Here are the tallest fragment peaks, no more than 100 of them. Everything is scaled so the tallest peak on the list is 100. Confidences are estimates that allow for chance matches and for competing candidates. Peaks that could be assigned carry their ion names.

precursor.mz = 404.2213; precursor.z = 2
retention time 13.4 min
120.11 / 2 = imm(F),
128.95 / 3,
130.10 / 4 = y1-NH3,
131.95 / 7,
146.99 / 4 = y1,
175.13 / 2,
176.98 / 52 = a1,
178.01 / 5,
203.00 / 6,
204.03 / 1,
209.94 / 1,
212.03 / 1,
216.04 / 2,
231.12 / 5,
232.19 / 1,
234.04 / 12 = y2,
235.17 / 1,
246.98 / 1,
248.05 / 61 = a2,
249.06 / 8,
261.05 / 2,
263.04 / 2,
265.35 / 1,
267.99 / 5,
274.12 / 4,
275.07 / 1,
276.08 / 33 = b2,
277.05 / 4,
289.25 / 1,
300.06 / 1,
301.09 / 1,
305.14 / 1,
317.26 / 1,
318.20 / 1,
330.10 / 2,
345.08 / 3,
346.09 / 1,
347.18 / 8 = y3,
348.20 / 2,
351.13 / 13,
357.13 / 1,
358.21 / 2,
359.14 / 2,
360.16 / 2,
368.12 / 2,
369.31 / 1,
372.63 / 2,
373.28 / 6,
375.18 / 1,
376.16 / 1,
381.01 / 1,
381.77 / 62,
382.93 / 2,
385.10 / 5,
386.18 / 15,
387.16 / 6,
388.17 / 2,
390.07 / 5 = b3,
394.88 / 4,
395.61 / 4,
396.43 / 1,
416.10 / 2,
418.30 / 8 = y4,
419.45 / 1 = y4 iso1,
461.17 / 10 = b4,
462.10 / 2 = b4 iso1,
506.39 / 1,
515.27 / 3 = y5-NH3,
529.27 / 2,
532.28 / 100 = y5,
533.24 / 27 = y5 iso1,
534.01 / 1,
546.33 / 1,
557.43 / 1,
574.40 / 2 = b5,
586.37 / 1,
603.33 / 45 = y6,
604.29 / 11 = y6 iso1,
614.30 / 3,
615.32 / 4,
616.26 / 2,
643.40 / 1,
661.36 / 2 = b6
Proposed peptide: [Carbamidomethyl]-FANALSK
ID confidence: 80%
Also possible: none
Observed mass: 806.428 Da

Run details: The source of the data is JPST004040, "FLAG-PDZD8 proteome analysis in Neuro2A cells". The biological material was derived from Mus musculus. The sample: strain: Neuro2A; material: cells; extract: anti-FLAG immunoprecipitate, SDS-PAGE gel. The peptides come from proteins digested with trypsin. The measurements used LTQ Orbitrap as the mass spectrometer and CID for fragmentation. The fragment scans are low resolution (about ±0.5 m/z).